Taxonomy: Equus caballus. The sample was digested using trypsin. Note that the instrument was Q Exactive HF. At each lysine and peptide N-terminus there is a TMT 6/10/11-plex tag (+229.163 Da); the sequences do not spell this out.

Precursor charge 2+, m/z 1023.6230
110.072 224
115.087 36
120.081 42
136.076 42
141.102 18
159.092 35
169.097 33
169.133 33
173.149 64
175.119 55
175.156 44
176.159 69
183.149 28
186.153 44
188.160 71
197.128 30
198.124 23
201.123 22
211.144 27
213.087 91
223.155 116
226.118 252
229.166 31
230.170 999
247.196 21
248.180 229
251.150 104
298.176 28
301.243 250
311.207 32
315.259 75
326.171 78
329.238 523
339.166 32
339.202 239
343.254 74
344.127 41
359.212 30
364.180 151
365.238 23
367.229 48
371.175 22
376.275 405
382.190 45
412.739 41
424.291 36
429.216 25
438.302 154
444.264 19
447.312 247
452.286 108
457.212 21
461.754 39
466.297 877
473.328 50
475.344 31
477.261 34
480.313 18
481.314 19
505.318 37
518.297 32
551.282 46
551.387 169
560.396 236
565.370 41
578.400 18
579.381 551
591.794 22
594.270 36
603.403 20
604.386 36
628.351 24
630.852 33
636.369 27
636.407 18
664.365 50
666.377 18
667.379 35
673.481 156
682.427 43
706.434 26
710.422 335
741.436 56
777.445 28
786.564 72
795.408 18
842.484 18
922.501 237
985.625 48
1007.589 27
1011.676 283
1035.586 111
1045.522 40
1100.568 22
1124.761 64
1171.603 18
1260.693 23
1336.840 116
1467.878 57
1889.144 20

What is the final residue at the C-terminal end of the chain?
The residue is lysine (K).

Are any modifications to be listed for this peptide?
None.

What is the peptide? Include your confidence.
VHIMPDIPQIILAK
Match confidence: confident

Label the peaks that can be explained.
{"H immonium": 110.07, "int IP-CO": 183.15, "int PQ-CO": 198.12, "int IP": 211.14, "int PD": 213.09, "int HI-CO": 223.16, "int PQ": 226.12, "whole tag": 230.17, "int HI": 251.15, "a1+": 301.24, "int PDI": 326.17, "b1+": 329.24, "int IPQ": 339.20, "int MPD": 344.13, "y1+": 376.28, "int HIM": 382.19, "a2+": 438.30, "y2+": 447.31, "int IPQI": 452.29, "int IMPD": 457.21, "b2+": 466.30, "b7++": 518.30, "int PDIPQ": 551.28, "a3+": 551.39, "y3+": 560.40, "int PQIIL": 565.37, "b3+": 579.38, "b9++": 630.85, "int PQIILA": 636.41, "int PDIPQI": 664.37, "y4+": 673.48, "a4+": 682.43, "b4+": 710.42, "y5+": 786.56, "b6+": 922.50, "a7+": 1007.59, "y7+": 1011.68, "b7+": 1035.59, "y8+": 1124.76, "b9+": 1260.69, "y10+": 1336.84, "y11+": 1467.88}

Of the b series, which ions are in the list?
b1, b2, b3, b4, b6, b7 and b9.

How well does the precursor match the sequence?
Expected m/z 1023.6311; deviation -7.9 ppm.